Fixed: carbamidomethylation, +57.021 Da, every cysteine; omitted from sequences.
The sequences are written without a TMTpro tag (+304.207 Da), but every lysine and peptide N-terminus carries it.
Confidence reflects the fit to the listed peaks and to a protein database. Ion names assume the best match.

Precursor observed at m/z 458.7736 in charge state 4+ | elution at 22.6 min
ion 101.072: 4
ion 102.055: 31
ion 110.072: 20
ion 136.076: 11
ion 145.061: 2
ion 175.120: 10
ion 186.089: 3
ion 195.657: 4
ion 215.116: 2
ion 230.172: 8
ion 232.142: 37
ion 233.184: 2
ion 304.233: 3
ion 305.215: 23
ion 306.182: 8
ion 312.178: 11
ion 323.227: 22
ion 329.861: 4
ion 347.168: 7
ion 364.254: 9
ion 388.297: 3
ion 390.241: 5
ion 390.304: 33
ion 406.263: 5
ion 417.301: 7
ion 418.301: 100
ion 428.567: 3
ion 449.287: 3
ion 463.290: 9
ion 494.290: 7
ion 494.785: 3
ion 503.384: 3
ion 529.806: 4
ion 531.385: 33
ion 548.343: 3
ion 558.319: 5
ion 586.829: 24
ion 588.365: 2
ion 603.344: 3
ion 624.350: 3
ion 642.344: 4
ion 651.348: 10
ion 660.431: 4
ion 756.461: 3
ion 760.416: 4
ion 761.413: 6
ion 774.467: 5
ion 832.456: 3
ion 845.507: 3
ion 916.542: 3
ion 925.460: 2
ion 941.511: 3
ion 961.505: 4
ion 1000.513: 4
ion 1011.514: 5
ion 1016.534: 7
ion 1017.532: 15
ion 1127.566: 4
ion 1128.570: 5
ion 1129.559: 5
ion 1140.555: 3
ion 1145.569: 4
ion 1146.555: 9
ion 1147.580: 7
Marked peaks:
418.301 → b1
232.142 → y2
390.304 → a1
531.385 → b2
102.055 → E immonium
586.829 → y9++
305.215 → cleaved tag
110.072 → H immonium
175.120 → y1
651.348 → y10++
306.182 → y5+++
347.168 → y3
494.290 → y6++
390.241 → y4++
558.319 → y8++
774.467 → b5
642.344 → y10-H2O++
529.806 → y7++
329.861 → y6+++
660.431 → b3
548.343 → internal-KD
503.384 → a2
916.542 → b7
186.089 → internal-GGA
845.507 → b6
756.461 → b5-H2O
215.116 → y2-NH3
Peptide call: IIEGGAAHKDGR, probability 99%
Mods: only the fixed ones | Calculated monoisotopic mass: 1831.0561 Da | Precursor mass error: +5.0 ppm | Intensity explained: 65% | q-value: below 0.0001 | Measured neutral mass: 1831.065 Da | Residues the ladder does not order: none

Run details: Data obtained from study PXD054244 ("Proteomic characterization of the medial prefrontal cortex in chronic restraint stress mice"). Sample source (organism): Mus musculus. Recorded for this sample: material: medial prefrontal cortex. Cleaved with trypsin. Note that the instrument was Orbitrap Fusion Lumos.